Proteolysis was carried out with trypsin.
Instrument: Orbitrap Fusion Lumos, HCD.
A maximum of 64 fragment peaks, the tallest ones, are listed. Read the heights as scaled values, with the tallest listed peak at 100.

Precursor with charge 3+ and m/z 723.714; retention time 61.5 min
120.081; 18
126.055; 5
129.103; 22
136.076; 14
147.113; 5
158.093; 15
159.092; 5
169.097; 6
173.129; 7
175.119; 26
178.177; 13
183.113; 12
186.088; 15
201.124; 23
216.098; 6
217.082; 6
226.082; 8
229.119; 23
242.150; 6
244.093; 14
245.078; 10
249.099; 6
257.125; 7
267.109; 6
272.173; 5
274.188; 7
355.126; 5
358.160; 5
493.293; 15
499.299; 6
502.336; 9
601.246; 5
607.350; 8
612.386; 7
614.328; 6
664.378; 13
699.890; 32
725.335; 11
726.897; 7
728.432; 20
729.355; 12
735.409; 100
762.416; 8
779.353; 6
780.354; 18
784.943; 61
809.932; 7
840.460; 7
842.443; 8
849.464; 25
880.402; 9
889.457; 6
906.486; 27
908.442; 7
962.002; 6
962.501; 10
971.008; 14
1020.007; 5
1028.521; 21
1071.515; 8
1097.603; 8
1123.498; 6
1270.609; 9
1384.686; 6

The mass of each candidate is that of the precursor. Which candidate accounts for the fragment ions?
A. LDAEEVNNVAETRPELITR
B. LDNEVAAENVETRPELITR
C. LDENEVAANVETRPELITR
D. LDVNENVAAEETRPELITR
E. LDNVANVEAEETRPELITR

C: LDENEVAANVETRPELITR. Matched b and y ions stand at 8 for A, 10 for B, 16 for C, 7 for D and 7 for E.

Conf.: 99%
Explained peaks:
- 158.093: y1-NH3
- 175.119: y1
- 186.088: internal-AN
- 201.124: a2
- 216.098: internal-EN-CO
- 217.082: internal-DE-CO
- 226.082: internal-EN-H2O
- 229.119: b2
- 242.150: internal-VAA
- 244.093: internal-EN
- 245.078: internal-DE
- 257.125: internal-AAN
- 358.160: b3
- 493.293: y8 2+
- 502.336: y4
- 601.246: b5
- 607.350: y10 2+
- 664.378: y11 2+
- 699.890: y12 2+
- 726.897: y13-NH3 2+
- 728.432: y6
- 735.409: y13 2+
- 784.943: y14 2+
- 840.460: y15-H2O 2+
- 849.464: y15 2+
- 906.486: y16 2+
- 962.002: y17-H2O 2+
- 962.501: y17-NH3 2+
- 971.008: y17 2+
- 1020.007: y18-NH3 2+
- 1028.521: y18 2+
- 1097.603: y9-NH3